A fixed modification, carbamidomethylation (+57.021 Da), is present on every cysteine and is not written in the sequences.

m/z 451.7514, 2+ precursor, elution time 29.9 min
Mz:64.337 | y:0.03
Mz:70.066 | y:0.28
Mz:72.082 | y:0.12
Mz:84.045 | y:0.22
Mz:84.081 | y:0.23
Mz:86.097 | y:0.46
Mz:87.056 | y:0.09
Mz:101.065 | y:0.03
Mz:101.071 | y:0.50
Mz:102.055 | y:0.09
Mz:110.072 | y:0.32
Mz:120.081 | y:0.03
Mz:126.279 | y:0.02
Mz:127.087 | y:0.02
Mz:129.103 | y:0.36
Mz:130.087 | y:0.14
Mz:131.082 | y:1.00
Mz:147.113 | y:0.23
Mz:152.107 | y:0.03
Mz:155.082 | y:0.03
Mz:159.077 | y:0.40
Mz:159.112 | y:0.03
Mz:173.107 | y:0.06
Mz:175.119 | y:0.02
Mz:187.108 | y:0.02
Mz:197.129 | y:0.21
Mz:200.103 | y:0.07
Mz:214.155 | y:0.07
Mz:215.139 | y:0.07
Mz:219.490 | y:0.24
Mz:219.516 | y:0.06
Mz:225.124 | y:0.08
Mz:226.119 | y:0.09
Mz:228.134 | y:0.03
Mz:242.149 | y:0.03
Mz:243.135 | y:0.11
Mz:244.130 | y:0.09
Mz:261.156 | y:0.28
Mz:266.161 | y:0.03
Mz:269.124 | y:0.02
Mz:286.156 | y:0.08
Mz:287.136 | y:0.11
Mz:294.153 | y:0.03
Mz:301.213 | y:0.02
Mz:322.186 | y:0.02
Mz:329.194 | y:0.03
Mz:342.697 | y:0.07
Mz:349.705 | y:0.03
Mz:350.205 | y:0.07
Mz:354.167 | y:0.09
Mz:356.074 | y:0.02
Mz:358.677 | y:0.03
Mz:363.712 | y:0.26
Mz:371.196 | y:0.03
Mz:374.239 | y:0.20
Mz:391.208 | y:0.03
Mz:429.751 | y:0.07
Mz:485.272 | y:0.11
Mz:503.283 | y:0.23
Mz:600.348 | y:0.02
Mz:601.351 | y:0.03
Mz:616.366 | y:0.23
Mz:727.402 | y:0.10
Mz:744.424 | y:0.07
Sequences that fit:
- SAQIELNK: 99%
PTMs: none
Calculated mass: 901.4869 Da
Precursor mass error: +1.5 ppm
Backbone bonds with an ion: 6 of 7
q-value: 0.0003
Neutral mass: 901.488 Da
Peptide ends: one end was not made by the enzyme
Peak labels: 84.045 imm(E-18), 84.081 imm(K-17), 86.097 imm(L/I), 87.056 imm(N), 101.071 imm(Q), 102.055 imm(E), 129.103 y1-18, 130.087 y1-17, 131.082 a2, 147.113 y1, 159.077 b2, 200.103 int AQ, 214.155 int QI-28, 215.139 int IE-28, 225.124 int IE-18, 228.134 int LN, 242.149 int QI, 243.135 int IE, 244.130 y2-17, 261.156 y2, 269.124 b3-18, 287.136 b3, 363.712 y6-18^2+, 374.239 y3, 485.272 y4-18, 503.283 y4, 616.366 y5, 727.402 y6-17, 744.424 y6

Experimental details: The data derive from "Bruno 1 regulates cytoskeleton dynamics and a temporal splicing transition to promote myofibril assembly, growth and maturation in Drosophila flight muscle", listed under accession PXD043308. In terms of species, the sample is from Drosophila melanogaster. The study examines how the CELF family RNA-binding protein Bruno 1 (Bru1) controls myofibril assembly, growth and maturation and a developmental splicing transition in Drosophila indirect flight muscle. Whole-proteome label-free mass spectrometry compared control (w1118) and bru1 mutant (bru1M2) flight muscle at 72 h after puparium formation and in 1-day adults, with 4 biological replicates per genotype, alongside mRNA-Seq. Conditions of this sample: material: flight muscle. The peptides come from proteins digested with trypsin. Instrument: Q Exactive HF (fragmentation by HCD).